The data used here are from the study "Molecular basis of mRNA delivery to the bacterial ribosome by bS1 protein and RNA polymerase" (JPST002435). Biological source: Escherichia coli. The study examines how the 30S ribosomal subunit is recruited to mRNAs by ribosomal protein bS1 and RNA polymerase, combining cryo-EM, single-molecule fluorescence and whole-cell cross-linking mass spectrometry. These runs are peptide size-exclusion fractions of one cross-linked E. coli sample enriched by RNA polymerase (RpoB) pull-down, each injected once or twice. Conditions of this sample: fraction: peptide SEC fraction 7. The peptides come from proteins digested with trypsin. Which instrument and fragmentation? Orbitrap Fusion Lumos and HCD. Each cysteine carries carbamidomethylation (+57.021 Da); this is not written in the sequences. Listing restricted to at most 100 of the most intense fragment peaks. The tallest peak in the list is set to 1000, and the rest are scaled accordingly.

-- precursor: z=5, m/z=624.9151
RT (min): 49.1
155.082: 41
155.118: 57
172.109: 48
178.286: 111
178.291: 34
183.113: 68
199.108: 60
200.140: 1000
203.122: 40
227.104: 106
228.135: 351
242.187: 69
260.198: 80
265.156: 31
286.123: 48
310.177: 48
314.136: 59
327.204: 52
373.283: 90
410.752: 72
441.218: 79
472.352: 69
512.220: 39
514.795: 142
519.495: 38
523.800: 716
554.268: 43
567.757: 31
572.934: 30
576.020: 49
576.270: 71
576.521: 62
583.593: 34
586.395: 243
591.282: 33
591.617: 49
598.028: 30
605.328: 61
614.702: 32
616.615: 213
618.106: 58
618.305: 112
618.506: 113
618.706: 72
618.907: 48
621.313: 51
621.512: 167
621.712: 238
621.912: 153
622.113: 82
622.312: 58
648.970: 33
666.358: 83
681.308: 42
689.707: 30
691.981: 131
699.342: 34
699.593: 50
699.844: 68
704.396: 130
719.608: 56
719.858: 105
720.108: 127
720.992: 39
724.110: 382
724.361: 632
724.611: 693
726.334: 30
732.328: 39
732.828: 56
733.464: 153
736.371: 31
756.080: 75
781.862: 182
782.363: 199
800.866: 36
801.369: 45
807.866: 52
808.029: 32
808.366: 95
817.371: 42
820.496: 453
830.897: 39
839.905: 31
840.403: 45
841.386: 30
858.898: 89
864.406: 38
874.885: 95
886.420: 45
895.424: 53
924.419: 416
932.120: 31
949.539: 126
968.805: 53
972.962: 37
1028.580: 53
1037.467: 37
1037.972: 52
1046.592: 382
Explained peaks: 260.198: y2; 373.283: y3; 472.352: y4; 586.395: y5; 733.464: y6; 820.496: y7; 410.752: y7²⁺; 949.539: y8; 1046.592: y9; 523.800: y9²⁺; 666.358: y12²⁺; 830.897: b14²⁺; 554.268: b14³⁺; 895.424: b15²⁺; 242.187: y2-H2O; 1028.580: y9-H2O; 514.795: y9-H2O²⁺; 886.420: b15-H2O²⁺; 621.313: p-H2O⁵⁺; 621.512: p-NH3⁵⁺; 286.123: int PGM; 314.136: int PES; 327.204: int NIV; 512.220: int PGMPE; 621.712: p-NH3⁵⁺ M+1; 621.912: p-NH3⁵⁺ M+2; 622.113: p-NH3⁵⁺ M+3
Proposed peptide: TKMYKNIVDGNHQMEPGMPESFNVLLK (confidence 90%)
Modified residues: none
Chemical formula: C137H218N36O41S3
Mass error: +4.8 ppm
Matched intensity: 33%
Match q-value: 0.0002
Protein: DNA-directed RNA polymerase subunit beta (rpoB, P0A8V4)
Position in protein: 1302-1328
Taxon: Escherichia coli
Precursor neutral mass: 3119.539 Da